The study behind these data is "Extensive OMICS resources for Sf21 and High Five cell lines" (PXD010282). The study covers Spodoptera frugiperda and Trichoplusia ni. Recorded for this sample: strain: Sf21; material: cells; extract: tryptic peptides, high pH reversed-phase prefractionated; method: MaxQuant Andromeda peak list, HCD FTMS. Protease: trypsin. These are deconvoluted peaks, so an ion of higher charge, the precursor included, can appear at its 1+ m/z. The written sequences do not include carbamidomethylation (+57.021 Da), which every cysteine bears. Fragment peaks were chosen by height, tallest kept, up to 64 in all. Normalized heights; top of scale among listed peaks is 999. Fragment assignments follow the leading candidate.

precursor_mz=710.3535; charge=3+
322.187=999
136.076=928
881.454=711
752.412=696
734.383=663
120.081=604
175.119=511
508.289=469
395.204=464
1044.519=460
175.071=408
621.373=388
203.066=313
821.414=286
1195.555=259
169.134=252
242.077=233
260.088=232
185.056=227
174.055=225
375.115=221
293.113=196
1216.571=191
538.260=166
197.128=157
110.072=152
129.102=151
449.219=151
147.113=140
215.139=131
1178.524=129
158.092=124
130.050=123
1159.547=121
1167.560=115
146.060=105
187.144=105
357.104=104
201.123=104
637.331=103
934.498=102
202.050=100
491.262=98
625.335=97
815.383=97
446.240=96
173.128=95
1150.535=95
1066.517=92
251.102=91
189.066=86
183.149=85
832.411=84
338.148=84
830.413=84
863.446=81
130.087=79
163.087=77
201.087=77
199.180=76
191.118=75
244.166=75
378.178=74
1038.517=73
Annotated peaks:
mz,ion
175.119,y1 +R
322.187,y2 +F
538.260,y4 +TD
637.331,y5 +V
734.383,y6 +P
821.414,y7 +S
934.498,y8 +L
832.411,b7
1066.517,b9 +YA
1195.555,b10 +E
158.092,y1-NH3
815.383,b7-NH3
1178.524,b10-NH3
338.148,a2
1038.517,a9
1167.560,a10
120.081,immonium F
136.076,immonium Y
Matches:
1) W(diox)FGGRPVYAELSPVTDFR (85%)
Molecular formula: C99H141N25O28
Calculated monoisotopic mass: 2128.0378 Da
Precursor mass error: +0.4 ppm
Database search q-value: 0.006
Measured neutral mass: 2128.039 Da
Order not shown by the fragments: W1-V7, Y8-A9, T15-D16